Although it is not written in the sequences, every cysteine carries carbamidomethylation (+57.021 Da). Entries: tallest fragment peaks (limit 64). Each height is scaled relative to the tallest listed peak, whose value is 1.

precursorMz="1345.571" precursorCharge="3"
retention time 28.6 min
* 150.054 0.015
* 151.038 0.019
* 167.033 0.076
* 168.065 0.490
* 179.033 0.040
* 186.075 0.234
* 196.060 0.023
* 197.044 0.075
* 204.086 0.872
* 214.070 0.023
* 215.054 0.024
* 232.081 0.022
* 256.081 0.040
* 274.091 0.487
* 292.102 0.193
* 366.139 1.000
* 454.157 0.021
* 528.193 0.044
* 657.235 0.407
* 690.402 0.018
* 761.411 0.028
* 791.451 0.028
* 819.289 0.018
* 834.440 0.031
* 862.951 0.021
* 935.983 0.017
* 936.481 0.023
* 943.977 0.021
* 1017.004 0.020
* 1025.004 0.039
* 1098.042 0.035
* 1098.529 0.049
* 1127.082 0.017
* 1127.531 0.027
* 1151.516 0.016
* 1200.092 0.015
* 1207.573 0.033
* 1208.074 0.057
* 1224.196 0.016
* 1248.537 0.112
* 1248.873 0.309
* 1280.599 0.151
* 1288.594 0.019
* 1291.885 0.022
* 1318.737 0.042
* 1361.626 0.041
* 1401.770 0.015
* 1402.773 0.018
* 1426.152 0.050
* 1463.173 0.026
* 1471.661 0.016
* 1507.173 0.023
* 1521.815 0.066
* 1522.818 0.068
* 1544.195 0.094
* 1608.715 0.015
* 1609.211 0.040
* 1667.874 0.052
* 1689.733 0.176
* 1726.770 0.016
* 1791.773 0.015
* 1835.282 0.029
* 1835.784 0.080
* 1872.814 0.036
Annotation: 168.065 = oxonium HexNAc-2H2O, 186.075 = oxonium HexNAc-H2O, 204.086 = oxonium HexNAc, 274.091 = oxonium NeuAc-H2O, 292.102 = oxonium NeuAc, 366.139 = oxonium HexHexNAc, 528.193 = oxonium Hex2HexNAc, 657.235 = oxonium HexHexNAcNeuAc, 690.402 = y6, 761.411 = Y1^2, 791.451 = y7, 834.440 = Y1+Fuc^2, 862.951 = Y2^2, 935.983 = Y2+Fuc^2, 936.481 = Y2+Fuc^2 13C, 943.977 = Y3^2, 1025.004 = Y4^2, 1318.737 = Y0, 1521.815 = Y1, 1522.818 = Y1 13C, 1667.874 = Y1+Fuc
Potential peptides:
1) KWN[Glycan:HexNAc5Hex6Fuc1NeuAc2]VTSLETLK | 90%
PTMs: an N-glycan of composition HexNAc5Hex6Fuc1NeuAc2 on N3 | Molecular formula: C164H268N22O93 | Share of listed intensity explained: 68% | Bond coverage: 2 of 10 | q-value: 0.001 | Observed mass: 4033.691 Da | Order not shown by the fragments: K1-V4, S6-K11

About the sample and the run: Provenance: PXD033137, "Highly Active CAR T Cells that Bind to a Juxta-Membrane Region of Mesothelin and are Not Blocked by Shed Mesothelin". In terms of species, the sample is from Homo sapiens. Cleavage enzyme: trypsin. Instrument used: Orbitrap Fusion.